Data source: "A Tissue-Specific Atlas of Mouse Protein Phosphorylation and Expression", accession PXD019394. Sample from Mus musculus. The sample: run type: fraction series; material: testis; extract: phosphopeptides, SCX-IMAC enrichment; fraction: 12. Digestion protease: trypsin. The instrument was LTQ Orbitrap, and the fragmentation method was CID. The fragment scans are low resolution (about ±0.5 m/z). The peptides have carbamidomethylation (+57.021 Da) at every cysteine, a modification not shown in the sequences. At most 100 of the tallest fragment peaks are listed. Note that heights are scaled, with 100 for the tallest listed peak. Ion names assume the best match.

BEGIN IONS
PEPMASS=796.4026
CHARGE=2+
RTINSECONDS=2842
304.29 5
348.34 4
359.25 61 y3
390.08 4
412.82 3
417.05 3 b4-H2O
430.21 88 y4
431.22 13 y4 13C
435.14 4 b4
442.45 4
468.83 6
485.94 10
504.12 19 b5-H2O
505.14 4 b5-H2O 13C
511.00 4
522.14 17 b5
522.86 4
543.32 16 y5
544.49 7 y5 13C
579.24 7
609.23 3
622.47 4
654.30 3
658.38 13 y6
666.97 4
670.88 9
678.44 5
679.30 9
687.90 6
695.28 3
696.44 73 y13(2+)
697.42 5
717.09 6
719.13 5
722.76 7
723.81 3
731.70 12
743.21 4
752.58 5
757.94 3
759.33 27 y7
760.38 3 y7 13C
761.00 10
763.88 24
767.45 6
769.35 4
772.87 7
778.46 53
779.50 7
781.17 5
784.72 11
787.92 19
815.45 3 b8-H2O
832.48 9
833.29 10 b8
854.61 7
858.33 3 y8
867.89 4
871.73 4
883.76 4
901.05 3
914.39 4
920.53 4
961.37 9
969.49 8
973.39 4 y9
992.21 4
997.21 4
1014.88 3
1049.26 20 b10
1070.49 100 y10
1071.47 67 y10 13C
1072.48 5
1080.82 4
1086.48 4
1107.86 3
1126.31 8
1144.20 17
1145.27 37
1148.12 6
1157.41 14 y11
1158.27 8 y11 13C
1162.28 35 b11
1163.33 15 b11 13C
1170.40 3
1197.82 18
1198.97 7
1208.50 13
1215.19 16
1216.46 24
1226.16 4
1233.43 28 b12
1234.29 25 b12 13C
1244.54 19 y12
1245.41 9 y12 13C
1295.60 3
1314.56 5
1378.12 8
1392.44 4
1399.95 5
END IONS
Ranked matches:
1. SIFSSPDVTDIAPSR: 0.99
Mods: none
Chemical formula: C69H110N18O25
Calculated mass: 1590.7890 Da
Mass error: +1.1 ppm
Intensity explained: 56%
Backbone bonds with an ion: 11 of 14
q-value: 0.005
Protein's organism: Mus musculus
Peptide ends: one end was not made by the enzyme
Order not fixed by the main ion series: S1-I2, P13-R15